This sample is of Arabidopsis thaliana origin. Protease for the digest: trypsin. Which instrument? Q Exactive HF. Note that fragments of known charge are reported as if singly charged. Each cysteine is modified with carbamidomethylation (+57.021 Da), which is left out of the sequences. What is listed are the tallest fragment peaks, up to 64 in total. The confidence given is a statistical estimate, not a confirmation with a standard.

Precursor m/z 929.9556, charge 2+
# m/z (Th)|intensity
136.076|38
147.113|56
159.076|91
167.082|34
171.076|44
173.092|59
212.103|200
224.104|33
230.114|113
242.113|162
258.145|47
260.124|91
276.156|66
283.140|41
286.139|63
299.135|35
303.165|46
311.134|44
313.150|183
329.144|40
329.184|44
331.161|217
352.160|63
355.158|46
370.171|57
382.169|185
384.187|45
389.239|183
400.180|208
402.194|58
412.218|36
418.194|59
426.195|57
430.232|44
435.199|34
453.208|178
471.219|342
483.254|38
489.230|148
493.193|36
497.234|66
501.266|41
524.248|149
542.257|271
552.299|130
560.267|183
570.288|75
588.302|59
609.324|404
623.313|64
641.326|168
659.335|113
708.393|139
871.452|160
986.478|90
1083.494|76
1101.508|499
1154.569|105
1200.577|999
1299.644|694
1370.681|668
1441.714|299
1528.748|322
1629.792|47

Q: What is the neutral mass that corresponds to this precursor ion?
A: 1857.897 Da [(m/z − 1.00728) × 2].

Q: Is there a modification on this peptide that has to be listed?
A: Yes, modified as follows: formylation on S10.

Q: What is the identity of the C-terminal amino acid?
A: Lysine, symbol K.

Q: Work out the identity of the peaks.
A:
immonium Y 136.076
y1 147.113
b2 159.076
AT internal 173.092
b3-H2O 212.103
b3 230.114
SAT-H2O internal 242.113
y2-H2O 258.145
SAT internal 260.124
y2 276.156
a4 303.165
b4-H2O 313.150
SAAV internal 329.184
b4 331.161
y3 389.239
b5-H2O 400.180
b5 418.194
b6-H2O 471.219
b6 489.230
VS[Formyl]DY internal 493.193
b7-H2O 542.257
y4 552.299
b7 560.267
y5 609.324
b8-H2O 641.326
b8 659.335
y6 708.393
y7 871.452
y8 986.478
y9-H2O 1083.494
y9 1101.508
y10 1200.577
y11 1299.644
y12 1370.681
y13 1441.714
y14 1528.748
y15 1629.792

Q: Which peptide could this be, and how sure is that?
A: ASATSAAVVS[Formyl]DYVGYLEK (0.90)

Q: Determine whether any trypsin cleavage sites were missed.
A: No missed sites.

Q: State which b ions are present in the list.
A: b2, b3, b4, b5, b6, b7 and b8.

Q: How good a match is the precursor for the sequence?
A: The error is -1.6 ppm relative to the theoretical m/z of 929.9571.

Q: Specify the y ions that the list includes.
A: y1, y2, y3, y4, y5, y6, y7, y8, y9, y10, y11, y12, y13, y14 and y15.